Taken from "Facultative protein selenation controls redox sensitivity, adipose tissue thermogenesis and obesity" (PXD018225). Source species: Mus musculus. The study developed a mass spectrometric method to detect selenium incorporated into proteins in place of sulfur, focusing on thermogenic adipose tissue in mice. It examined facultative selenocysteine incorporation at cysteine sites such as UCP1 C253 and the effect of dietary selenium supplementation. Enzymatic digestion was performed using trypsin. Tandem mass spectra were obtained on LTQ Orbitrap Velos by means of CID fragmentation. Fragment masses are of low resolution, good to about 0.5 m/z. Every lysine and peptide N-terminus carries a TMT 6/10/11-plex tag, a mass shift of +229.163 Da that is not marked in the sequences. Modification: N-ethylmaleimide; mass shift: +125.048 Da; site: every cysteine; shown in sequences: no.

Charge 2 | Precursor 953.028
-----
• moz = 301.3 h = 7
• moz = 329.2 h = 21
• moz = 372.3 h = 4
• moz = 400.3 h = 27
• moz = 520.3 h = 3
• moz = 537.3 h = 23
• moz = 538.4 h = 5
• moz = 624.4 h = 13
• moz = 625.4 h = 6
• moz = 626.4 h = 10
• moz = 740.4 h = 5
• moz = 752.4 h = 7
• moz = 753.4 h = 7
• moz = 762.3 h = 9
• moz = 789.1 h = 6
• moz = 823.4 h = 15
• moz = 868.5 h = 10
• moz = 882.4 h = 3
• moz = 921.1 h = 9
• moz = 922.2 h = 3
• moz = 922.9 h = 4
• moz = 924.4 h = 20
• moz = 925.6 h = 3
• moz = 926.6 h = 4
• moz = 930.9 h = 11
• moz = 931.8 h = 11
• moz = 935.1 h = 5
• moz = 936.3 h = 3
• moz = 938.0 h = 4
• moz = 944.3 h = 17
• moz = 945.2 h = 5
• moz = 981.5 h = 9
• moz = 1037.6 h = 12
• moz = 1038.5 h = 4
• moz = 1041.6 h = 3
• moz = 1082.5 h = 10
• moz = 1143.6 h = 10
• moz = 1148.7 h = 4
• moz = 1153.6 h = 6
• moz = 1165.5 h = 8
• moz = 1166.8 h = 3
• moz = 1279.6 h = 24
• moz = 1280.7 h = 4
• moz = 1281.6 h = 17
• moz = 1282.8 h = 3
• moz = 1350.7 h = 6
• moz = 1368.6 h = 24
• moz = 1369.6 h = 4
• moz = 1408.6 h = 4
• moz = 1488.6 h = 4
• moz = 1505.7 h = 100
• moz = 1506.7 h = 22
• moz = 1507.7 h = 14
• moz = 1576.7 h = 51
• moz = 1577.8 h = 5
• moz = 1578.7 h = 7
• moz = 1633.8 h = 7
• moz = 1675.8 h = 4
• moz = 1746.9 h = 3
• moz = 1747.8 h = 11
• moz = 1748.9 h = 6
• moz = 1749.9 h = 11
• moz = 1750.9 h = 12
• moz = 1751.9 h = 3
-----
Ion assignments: y5 537.3 | y6 +S 624.4 | y7 +Q 752.4 | y8 +A 823.4 | y9 +T 924.4 | y10 +L 1037.6 | y11 +Q 1165.5 | y12 +N 1279.6 | y13 +E 1408.6 | y14 +P 1505.7 | y14^2 753.4 | y15 +A 1576.7 | y15^2 789.1 | b1 +V 329.2 | b2 +A 400.3 | b4 +PE 626.4 | b5 +N 740.4 | b6 +Q 868.5 | b7 +L 981.5 | b8 +T 1082.5 | b9 +A 1153.6 | b10 +Q 1281.6 | b11 +S 1368.6 | b14 +PPA 1633.8 | y5-NH3 520.3 | y11-NH3 1148.7 | y14-NH3 1488.6 | b11-H2O 1350.7 | a1 301.3 | a2 372.3 | prec-H2O^2 944.3 | y5 M+1 538.4 | y6 M+1 625.4 | y9 M+1 925.6 | y10 M+1 1038.5 | y12 M+1 1280.7 | b10 M+1 1282.8 | b11 M+1 1369.6 | y14 M+1 1506.7 | y15 M+1 1577.8
Potential peptides:
* VAPENQLTAQSPPAPR, 0.99
Monoisotopic mass: 1904.0319 Da
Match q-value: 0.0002
Protein: Protein ELYS (Ahctf1, Q8CJF7)
Residues: 1782-1797
Species: Mus musculus
Observed mass: 1904.041 Da
Order taken from the database: P12-A14, P15-R16